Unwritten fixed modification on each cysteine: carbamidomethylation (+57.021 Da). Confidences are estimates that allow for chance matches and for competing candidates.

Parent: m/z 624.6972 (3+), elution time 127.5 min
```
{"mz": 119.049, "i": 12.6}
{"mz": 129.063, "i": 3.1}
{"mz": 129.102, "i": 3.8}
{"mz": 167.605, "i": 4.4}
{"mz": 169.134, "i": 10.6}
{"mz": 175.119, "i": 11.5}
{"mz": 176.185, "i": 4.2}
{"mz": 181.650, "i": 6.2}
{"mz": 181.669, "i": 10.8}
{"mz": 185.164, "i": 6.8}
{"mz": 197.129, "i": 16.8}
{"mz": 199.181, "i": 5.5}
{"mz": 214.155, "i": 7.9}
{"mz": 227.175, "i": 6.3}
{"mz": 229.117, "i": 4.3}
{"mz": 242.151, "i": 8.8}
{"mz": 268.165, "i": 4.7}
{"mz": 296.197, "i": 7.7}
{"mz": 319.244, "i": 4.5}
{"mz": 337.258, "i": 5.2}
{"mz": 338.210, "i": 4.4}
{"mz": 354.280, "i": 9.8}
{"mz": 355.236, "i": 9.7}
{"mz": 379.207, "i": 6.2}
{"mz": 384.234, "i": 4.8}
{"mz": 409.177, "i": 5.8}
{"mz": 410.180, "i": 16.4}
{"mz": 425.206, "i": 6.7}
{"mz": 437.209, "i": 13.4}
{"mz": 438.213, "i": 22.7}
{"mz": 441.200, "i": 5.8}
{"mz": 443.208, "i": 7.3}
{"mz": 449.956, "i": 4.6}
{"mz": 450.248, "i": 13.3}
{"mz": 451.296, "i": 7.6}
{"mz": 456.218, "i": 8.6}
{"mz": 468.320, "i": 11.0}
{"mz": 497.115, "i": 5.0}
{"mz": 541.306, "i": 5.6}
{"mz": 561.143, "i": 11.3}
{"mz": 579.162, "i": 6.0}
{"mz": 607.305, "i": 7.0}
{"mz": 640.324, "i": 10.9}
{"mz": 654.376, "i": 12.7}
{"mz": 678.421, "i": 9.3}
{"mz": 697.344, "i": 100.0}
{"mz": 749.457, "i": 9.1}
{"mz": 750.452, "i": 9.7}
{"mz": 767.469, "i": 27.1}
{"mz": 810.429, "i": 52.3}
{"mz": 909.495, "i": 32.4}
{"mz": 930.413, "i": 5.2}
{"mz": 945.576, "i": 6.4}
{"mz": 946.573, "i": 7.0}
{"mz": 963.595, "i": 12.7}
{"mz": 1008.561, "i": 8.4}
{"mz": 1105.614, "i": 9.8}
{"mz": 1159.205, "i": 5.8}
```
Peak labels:
mz,ion
175.12,y1 +R
379.21,y3 +GF
450.25,y4 +A
640.32,y5 +W[Trp->Kynurenin]
697.34,y6 +G
810.43,y7 +L
909.50,y8 +V
1008.56,y9 +V
1105.61,y10 +P
242.15,b2 +QL
355.24,b3 +I
468.32,b4 +L
767.47,b7 +LDA
963.60,b9 +PV
338.21,b3-NH3
451.30,b4-NH3
678.42,b6-H2O
749.46,b7-H2O
750.45,b7-NH3
945.58,b9-H2O
946.57,b9-NH3
214.16,a2
169.13,int. PV-CO
197.13,int. PV
199.18,int. LI-CO
227.18,int. LI
229.12,int. LD
268.17,int. APV
296.20,int. PVV
Candidate: QLILLDAPVVLGW[Trp->Kynurenin]AGFR
ID confidence: fairly high, 90%
Other candidates: none close
Modified residues: oxidation to kynurenine on W13; Share of listed intensity explained: 66%; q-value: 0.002; Species: Mycobacterium tuberculosis; Stretches of unproven order: Q1-L2, L5-A7, G15-F16

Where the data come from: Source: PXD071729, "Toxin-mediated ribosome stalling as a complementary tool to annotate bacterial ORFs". Source organism: Mycobacterium tuberculosis H37Rv. Proteins were subjected to digestion with trypsin. The mass spectrometer used for acquisition was Orbitrap Eclipse.